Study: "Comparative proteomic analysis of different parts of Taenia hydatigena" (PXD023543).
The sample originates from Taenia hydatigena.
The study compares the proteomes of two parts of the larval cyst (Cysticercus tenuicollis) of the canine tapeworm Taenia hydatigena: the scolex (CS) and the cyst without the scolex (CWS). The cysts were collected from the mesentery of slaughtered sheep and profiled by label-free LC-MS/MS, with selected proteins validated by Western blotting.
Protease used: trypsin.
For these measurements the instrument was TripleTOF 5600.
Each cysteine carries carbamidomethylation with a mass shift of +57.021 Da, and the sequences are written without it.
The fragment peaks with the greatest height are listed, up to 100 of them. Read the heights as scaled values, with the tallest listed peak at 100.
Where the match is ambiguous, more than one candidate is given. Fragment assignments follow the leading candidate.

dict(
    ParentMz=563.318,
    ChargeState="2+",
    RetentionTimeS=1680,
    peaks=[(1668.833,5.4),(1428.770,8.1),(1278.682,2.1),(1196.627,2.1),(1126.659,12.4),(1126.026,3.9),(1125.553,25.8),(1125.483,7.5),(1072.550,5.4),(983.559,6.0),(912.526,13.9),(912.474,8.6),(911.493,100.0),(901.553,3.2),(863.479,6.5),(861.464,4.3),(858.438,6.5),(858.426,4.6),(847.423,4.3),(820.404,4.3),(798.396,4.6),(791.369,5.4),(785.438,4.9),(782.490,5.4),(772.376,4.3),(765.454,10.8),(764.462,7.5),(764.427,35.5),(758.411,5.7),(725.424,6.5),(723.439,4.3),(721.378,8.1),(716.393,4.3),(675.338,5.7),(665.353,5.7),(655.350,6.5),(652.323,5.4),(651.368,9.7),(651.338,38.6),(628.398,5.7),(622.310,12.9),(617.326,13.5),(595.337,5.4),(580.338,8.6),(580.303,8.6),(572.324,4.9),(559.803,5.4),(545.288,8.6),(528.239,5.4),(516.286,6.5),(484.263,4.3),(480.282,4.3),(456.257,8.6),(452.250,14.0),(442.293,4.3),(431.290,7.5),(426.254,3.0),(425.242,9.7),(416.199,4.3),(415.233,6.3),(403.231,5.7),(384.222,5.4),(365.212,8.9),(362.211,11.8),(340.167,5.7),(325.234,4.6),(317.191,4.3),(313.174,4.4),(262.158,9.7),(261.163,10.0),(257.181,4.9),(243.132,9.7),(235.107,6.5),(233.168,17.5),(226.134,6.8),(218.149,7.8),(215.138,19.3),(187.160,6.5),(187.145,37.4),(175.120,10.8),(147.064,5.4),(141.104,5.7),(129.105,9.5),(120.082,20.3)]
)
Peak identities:
218.15: y2 +AK
365.21: y3 +F
452.25: y4 +S
580.30: y5 +Q
651.34: y6 +A
764.43: y7 +L
911.49: y8 +F
456.26: y8++
215.14: b2 +TL
362.21: b3 +F
187.15: a2
120.08: F immonium
Candidates, best first:
#1 TLFLAQSFAK [very strong, 99%]
Formula: C54H84N12O14 | Theoretical neutral mass: 1124.6230 Da | Explained intensity: 39% | Bond coverage: 7 of 9 | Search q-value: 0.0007 | Order taken from the database: T1-L2, A9-K10